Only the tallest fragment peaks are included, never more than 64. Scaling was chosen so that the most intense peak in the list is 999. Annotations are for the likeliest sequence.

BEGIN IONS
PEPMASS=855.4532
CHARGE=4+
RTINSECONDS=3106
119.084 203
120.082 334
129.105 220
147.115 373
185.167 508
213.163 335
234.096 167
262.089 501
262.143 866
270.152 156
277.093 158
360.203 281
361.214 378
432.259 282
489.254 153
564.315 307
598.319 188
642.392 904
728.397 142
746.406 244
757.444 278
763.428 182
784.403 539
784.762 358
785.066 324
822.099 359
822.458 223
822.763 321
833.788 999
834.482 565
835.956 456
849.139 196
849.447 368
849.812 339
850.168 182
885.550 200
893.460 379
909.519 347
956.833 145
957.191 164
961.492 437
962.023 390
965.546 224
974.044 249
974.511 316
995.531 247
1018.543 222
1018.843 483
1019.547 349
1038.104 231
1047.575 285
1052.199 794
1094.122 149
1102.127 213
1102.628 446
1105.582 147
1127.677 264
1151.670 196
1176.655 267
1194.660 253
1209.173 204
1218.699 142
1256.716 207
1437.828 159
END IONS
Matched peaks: 147.12 is y1, 262.14 is y2, 361.21 is y3, 642.39 is y6, 564.32 is y10(2+), 835.96 is y15(2+), 784.40 is y20(3+), 822.10 is y21(3+), 129.11 is y1-18, 360.20 is internal VLM(+15.99), 120.08 is immonium F
Match: LTKEDLRVLM(+15.99)EKEFPGFLENQKDPLAVDK (strong, 90%)
Precursor error: -0.5 ppm
Matched intensity: 24%
Cleavages seen: 8 of 28
Neutral mass: 3417.784 Da

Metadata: The biological source of the sample is Homo sapiens. These are HCD spectra.